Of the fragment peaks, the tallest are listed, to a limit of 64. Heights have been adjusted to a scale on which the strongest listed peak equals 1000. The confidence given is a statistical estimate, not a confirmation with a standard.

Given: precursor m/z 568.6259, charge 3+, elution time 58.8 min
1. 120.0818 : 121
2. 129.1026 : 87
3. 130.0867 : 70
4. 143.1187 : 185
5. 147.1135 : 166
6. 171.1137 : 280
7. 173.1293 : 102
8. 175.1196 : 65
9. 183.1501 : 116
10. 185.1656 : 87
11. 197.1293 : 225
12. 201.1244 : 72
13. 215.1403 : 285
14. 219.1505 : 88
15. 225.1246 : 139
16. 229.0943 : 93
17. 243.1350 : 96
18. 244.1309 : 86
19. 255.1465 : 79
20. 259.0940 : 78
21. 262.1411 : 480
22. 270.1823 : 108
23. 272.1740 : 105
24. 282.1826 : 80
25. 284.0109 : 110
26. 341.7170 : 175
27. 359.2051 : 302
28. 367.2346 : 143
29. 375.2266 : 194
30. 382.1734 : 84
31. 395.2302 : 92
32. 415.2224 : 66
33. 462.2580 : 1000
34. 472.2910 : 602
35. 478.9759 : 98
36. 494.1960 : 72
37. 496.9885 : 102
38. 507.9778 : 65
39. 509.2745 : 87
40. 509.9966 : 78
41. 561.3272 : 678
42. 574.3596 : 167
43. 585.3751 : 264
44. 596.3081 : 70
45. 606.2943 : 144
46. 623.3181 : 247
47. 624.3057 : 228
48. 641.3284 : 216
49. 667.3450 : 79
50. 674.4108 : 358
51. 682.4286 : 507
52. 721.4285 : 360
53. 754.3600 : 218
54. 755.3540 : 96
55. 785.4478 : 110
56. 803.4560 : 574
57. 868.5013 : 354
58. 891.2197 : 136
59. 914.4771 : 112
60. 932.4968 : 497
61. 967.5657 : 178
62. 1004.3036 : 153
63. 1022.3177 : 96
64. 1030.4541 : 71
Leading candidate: ELGLNNMEELVSIDK, probability 99%
Mods: none; Bonds covered: 10 of 14; Precursor neutral mass: 1702.856 Da; Order taken from the database: E1-L2, G3-N6
Fragment assignments: 129.1026 (y_1-H2O); 130.0867 (y_1-NH3); 143.1187 (internal-LG-CO); 147.1135 (y_1); 171.1137 (internal-LG); 173.1293 (internal-SI-CO); 201.1244 (internal-SI); 215.1403 (a_2); 225.1246 (b_2-H2O); 229.0943 (internal-NN); 243.1350 (b_2); 244.1309 (y_2-H2O); 259.0940 (internal-EE); 262.1411 (y_2); 375.2266 (y_3); 395.2302 (b_4-H2O); 415.2224 (internal-VSID); 462.2580 (y_4); 509.2745 (b_5-H2O); 561.3272 (y_5); 623.3181 (b_6-H2O); 624.3057 (b_6-NH3); 641.3284 (b_6); 674.4108 (y_6); 754.3600 (b_7-H2O); 785.4478 (y_7-H2O); 803.4560 (y_7); 932.4968 (y_8); 1030.4541 (b_9)

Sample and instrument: The material is from Homo sapiens. Peptides were produced with trypsin as the protease. Fragmentation was carried out by HCD.